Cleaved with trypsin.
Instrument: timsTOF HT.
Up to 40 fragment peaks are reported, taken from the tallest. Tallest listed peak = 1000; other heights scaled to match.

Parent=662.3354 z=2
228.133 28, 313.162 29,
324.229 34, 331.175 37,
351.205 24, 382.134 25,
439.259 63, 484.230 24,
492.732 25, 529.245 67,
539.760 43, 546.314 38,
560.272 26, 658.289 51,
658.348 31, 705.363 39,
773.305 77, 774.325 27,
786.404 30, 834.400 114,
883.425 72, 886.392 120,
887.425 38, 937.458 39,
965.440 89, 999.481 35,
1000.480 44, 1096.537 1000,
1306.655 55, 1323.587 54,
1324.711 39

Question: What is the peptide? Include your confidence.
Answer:
- NLPLIDEHEML [firm]

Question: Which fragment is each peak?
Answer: 228.133 is b2 | 324.229 is LPL internal | 382.134 is DEH internal | 529.245 is y4 | 539.760 is y9-H2O++ | 658.289 is y5 | 773.305 is y6 | 886.392 is y7 | 999.481 is y8 | 1096.537 is y9